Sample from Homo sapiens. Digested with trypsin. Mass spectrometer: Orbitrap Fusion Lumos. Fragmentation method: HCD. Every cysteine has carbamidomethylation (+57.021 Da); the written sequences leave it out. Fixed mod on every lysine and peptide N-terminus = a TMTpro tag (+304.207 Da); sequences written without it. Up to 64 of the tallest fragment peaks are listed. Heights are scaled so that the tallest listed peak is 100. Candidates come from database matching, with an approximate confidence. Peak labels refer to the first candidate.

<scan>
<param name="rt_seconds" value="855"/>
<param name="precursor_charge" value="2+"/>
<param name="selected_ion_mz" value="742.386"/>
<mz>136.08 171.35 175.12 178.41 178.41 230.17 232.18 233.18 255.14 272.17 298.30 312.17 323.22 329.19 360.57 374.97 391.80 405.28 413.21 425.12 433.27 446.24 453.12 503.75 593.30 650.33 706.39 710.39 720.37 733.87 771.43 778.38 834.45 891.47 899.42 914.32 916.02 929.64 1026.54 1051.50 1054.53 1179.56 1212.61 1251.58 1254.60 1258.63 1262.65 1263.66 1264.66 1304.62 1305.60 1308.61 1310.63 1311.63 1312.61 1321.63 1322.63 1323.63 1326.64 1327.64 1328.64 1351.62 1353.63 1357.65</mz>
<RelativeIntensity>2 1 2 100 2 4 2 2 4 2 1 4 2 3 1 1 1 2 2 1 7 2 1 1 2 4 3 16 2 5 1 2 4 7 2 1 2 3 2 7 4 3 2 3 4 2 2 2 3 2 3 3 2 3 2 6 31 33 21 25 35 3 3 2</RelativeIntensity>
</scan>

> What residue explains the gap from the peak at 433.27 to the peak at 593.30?
A gap of 160.03 fits cysteine (C) with carbamidomethylation, residue mass 160.03.

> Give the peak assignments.
175.12 → y1 +R
272.17 → y2 +P
329.19 → y3 +G
650.33 → y6 +GYT
778.38 → y7 +Q
446.24 → y8(2+) +L
1051.50 → y9 +C
433.27 → b1 +Q
593.30 → b2 +C
706.39 → b3 +L
834.45 → b4 +Q
891.47 → b5 +G
1054.53 → b6 +Y
1212.61 → b8 +TG
255.14 → y2-NH3
312.17 → y3-NH3
413.21 → y4-NH3
405.28 → a1
1026.54 → a6
733.87 → p-NH3(2+)
136.08 → immonium Y

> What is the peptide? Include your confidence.
- QCLQGYTGPR	0.99